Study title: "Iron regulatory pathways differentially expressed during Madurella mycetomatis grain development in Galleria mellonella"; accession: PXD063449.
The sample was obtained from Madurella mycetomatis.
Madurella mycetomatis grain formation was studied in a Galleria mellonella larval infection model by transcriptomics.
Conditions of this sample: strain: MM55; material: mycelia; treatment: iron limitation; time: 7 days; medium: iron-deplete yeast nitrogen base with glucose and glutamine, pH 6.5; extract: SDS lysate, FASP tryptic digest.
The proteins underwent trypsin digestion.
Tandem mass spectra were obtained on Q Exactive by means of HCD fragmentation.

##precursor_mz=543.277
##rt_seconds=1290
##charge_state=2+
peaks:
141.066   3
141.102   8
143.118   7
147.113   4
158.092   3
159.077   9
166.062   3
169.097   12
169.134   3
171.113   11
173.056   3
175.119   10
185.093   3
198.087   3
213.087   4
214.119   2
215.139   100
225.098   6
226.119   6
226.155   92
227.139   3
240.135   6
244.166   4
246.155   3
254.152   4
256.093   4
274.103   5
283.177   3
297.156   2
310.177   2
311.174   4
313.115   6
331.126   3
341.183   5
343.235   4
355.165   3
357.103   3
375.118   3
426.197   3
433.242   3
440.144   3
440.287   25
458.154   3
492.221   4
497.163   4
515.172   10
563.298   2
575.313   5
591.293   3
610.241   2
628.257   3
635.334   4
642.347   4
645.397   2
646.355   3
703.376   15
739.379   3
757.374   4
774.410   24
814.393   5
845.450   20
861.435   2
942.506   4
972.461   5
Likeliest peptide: LGTGDSDPKPV
Probability correct: 99%
Chemical formula: C46H76N12O18
Intensity explained: 39%
Bond coverage: 8 of 10
Observed mass: 1084.539 Da
Cleavage: one end was not made by the enzyme
Assignments: 143.118 a2 | 171.113 b2 | 215.139 y2 | 244.166 a3 | 254.152 b3-H2O | 256.093 TGD-H2O internal | 274.103 TGD internal | 311.174 b4-H2O | 331.126 GTGD internal | 341.183 DPK internal | 343.235 y3 | 375.118 GDSD internal | 426.197 b5-H2O | 440.287 y4 | 628.257 b7-H2O | 642.347 y6 | 757.374 y7 | 814.393 y8 | 972.461 y10